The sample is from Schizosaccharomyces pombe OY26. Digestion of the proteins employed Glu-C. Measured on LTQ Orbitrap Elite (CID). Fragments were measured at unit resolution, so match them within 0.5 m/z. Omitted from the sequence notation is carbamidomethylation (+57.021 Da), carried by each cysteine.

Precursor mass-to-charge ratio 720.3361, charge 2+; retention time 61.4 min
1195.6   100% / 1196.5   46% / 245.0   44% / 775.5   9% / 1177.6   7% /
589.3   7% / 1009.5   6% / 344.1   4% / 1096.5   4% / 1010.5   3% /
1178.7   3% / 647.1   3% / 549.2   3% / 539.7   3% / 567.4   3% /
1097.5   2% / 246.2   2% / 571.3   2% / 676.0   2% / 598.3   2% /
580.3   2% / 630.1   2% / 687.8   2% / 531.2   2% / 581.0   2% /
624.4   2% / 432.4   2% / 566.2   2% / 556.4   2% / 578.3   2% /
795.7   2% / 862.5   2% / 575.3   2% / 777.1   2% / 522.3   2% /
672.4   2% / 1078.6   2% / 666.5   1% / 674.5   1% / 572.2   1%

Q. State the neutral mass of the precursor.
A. Subtract 1.00728 from the m/z and multiply the result by 2: 1438.658 Da.

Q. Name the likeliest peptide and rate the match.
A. STDKSQQSFSVPE
Estimated confidence: 99%
Could also be: nothing close

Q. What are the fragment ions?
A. 245.0 (y2), 344.1 (y3), 578.3 (y5), 598.3 (b11++), 775.5 (b7), 1009.5 (b9), 1010.5 (b9 13C), 1096.5 (b10), 1097.5 (b10 13C), 1177.6 (b11-H2O), 1178.7 (b11-H2O 13C), 1195.6 (b11), 1196.5 (b11 13C)

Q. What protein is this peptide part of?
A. Nuclear polyadenylated RNA-binding protein nab2 (nab2, O13713), residues 102 to 114.

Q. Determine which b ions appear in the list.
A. b7, b9, b10 and b11.